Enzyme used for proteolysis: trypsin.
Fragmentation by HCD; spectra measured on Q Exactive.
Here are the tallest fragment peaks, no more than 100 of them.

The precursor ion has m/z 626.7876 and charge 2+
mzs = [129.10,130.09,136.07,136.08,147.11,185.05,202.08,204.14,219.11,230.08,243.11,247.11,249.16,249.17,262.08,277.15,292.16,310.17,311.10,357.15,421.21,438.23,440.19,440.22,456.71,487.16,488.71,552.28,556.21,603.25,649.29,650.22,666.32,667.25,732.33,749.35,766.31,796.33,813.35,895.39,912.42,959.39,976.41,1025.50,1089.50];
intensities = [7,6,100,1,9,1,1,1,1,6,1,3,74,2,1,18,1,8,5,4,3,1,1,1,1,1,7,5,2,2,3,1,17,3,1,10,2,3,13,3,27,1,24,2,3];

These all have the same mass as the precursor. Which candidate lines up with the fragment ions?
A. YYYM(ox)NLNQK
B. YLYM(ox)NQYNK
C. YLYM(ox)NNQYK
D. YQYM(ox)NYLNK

Choice C, YLYM(ox)NNQYK.

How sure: 0.99
Annotation:
y1 147.11
y2 310.17
y3 438.23
y4 552.28
y5 666.32
y6 813.35
y7 976.41
y7²⁺ 488.71
y8 1089.50
b2 277.15
b3 440.22
y1-H2O 129.10
y1-NH3 130.09
y2-H2O 292.16
y3-NH3 421.21
y5-NH3 649.29
y6-CH4SO 749.35
y6-NH3 796.33
y7-CH4SO 912.42
y7-NH3 959.39
y7-CH4SO²⁺ 456.71
y8-CH4SO 1025.50
a2 249.16
NQ internal 243.11
M(ox)N internal 262.08
YM(ox) internal 311.10
NNQ internal 357.15
imm. Y 136.07